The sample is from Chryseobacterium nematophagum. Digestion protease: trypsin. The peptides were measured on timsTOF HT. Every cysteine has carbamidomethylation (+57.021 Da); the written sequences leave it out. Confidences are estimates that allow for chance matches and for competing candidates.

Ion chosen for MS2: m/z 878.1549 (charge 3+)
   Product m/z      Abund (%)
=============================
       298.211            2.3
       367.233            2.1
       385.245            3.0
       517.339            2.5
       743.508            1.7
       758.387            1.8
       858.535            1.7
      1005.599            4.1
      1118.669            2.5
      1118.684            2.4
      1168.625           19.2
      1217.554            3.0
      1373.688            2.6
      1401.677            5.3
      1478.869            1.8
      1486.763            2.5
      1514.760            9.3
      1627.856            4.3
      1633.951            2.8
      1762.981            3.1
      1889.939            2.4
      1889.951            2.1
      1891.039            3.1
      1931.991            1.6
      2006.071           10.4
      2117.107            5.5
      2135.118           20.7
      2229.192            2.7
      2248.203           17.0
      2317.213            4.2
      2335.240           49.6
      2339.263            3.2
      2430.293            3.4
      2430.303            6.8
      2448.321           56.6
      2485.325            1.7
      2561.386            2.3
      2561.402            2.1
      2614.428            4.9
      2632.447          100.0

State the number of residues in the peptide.
It has 22 residues.

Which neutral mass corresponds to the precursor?
2631.443 Da; that is (m/z − 1.00728) times 3.

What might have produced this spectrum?
AIISLENEEHQHILFDLIIKEK
Estimated confidence: very strong

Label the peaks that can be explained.
y4 = 517.339, y6 = 743.508, y7 = 858.535, y8 = 1005.599, y9 = 1118.684, y13 = 1633.951, y14 = 1762.981, y16 = 2006.071, y17 = 2135.118, y18 = 2248.203, y19 = 2335.240, y20 = 2448.321, y21 = 2561.402, b3 = 298.211, b4 = 385.245, b12 = 1401.677, b13 = 1514.760, b14 = 1627.856, b16 = 1889.939, b19 = 2229.192, y12-H2O = 1478.869, y17-H2O = 2117.107, y19-H2O = 2317.213, y20-H2O = 2430.303, b4-H2O = 367.233, b20-H2O = 2339.263, a12 = 1373.688, a13 = 1486.763, parent = 2632.447